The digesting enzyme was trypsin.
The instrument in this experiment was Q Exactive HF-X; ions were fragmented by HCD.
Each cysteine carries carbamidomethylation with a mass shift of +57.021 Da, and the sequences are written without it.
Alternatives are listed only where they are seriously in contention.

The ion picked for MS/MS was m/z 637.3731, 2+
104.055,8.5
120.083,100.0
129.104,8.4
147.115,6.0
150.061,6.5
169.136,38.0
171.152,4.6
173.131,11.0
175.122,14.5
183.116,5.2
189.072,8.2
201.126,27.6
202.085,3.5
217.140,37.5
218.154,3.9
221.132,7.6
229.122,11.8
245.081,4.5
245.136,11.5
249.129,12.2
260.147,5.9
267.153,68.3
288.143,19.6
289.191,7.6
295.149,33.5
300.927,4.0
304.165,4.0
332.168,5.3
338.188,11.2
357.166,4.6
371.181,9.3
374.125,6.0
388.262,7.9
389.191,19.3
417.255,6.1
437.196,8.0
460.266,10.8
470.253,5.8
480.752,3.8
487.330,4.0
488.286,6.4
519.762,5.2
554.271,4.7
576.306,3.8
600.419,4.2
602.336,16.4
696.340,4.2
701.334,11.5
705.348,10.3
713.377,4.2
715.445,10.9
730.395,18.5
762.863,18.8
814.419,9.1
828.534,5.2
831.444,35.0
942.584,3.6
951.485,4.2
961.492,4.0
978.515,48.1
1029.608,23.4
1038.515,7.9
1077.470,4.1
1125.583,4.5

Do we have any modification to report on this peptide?
No reportable modification.

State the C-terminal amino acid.
The residue is lysine (K).

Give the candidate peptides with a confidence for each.
LMSNLDLVVAAK - 99%

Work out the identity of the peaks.
mz,ion
147.115,y1+
218.154,y2+
289.191,y3+
388.262,y4+
487.330,y5+
600.419,y6+
715.445,y7+
828.534,y8+
942.584,y9+
1029.608,y10+
245.136,b2+
332.168,b3+
129.104,y1-H2O+
201.126,y2-NH3+
217.140,a2+
104.055,Imm-M
Likely interfering peptide: FFFTQNALER, charge 2, m/z 636.83; its peaks: y1+ 175.122, b2+ 295.149, y2+ 304.165, y3+ 417.255, y5+ 602.336, y6+ 730.395, y7+ 831.444, y8+ 978.515, y9+ 1125.583